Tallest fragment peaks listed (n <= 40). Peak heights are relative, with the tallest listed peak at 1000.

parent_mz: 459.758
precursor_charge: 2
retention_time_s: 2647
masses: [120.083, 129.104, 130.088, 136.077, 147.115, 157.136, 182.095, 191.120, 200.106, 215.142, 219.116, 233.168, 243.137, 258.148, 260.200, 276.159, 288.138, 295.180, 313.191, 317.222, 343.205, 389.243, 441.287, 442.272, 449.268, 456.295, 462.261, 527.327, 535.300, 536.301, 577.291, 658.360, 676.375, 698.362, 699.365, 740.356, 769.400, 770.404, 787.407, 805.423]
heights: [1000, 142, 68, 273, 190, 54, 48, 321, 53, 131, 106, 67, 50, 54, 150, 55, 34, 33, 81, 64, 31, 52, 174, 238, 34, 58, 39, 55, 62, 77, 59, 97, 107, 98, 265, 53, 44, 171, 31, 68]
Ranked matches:
1. LETWLEK | very strong
Modified residues: none
Monoisotopic mass: 917.4858 Da
Intensity explained: 22%
Backbone bonds with an ion: 5 of 6
Taxon: Carnobacterium maltaromaticum
Neutral mass: 917.501 Da
Residues whose order the peaks leave open: T3-W4
Ions assigned: y1-H2O (129.104), y1-NH3 (130.088), y1 (147.115), a2 (215.142), b2 (243.137), y2-H2O (258.148), y2 (276.159), y3 (389.243), y5-H2O (658.360), y5 (676.375), y6-H2O (787.407), y6 (805.423)
Likely co-fragmented peptide: FAYSMGIK, charge 2, m/z 458.74; its peaks: b2 (219.116), y2 (260.200), y3 (317.222), y5 (535.300), y6 (698.362), y7 (769.400)

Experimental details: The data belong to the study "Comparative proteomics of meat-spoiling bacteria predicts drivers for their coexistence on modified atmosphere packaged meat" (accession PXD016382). Conditions of this sample: material: bacterial cells; medium: meat simulation medium; time: exponential growth phase. Enzyme used for proteolysis: trypsin. Measured on Q Exactive HF-X (HCD).